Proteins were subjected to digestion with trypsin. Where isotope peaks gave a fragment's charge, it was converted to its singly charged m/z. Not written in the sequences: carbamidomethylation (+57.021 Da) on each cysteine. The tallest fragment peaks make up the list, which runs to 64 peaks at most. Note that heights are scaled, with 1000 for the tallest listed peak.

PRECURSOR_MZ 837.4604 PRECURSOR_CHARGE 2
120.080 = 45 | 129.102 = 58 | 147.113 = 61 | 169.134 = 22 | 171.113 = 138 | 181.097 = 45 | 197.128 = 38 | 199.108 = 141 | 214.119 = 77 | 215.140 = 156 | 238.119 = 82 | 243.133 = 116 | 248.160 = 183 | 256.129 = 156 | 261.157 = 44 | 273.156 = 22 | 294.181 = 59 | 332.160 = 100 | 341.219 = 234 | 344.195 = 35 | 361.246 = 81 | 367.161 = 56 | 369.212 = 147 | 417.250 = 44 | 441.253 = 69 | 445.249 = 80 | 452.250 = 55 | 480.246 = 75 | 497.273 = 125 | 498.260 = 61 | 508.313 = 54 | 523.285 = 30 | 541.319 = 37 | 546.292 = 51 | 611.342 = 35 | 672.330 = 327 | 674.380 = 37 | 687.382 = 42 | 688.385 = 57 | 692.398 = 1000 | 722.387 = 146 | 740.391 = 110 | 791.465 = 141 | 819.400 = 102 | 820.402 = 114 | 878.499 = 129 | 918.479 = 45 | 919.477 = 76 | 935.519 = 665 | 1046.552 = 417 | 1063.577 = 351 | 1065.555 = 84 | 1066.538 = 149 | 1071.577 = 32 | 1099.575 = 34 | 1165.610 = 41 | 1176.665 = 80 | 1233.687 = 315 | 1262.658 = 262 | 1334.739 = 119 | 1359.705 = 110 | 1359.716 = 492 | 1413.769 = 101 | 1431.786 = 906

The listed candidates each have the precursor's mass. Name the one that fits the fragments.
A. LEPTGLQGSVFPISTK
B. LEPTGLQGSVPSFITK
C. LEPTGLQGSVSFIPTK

Candidate B: LEPTGLQGSVPSFITK. How many b and y ions does each candidate match? 14 for A, 16 for B and 14 for C.

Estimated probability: 99%
Peak identities:
* 120.080 = immonium F
* 129.102 = y1-H2O
* 147.113 = y1
* 169.134 = int VP-CO
* 171.113 = int GL
* 181.097 = int PT-H2O
* 197.128 = int VP
* 199.108 = int PT
* 215.140 = a2
* 238.119 = int PTG-H2O
* 243.133 = b2
* 248.160 = y2
* 256.129 = int PTG
* 332.160 = int PSF
* 361.246 = y3
* 369.212 = int PTGL
* 480.246 = b5-H2O
* 497.273 = int PTGLQ
* 498.260 = b5
* 508.313 = y4
* 523.285 = y10-H2O^2
* 546.292 = int PSFIT
* 611.342 = b6
* 674.380 = y6-H2O
* 692.398 = y6
* 791.465 = y7
* 878.499 = y8
* 935.519 = y9
* 1046.552 = y10-NH3
* 1063.577 = y10
* 1176.665 = y11
* 1233.687 = y12
* 1334.739 = y13
* 1413.769 = y14-H2O
* 1431.786 = y14